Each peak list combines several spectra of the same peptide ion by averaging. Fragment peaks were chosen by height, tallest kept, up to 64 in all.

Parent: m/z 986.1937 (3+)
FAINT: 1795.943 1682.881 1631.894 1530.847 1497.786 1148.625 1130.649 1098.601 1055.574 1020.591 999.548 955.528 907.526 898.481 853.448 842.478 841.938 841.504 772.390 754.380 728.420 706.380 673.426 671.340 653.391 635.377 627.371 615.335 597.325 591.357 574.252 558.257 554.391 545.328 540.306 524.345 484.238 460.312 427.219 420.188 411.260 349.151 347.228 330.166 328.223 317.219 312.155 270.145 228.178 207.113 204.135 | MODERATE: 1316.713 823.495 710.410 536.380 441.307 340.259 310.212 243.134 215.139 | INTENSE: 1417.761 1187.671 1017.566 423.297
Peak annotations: y2 (204.14); y3 (317.22); y5 (545.33); y6 (673.43); y8 (907.53); y13 (1497.79); y15 (1682.88); y15++ (841.94); y16 (1795.94); y16++ (898.48); y20++ (1098.60); b2 (243.13); b3 (330.17); b3-H2O (312.16); b5-NH3 (574.25); a2 (215.14)
Peptide call: LESFNAVSSLILGQSENFIAYKDILGK
Reliability: fairly high
Modifications: none; Calculated monoisotopic mass: 2955.5593 Da; Intensity explained: 17%; Backbone bonds with an ion: 11 of 26; From protein: Nucleoside permease NupC (nupC, P0AFF2); Protein positions: 134-160; Protein's organism: Escherichia coli

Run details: Sampled organism(s): Escherichia coli. Precursor fragmentation: HCD.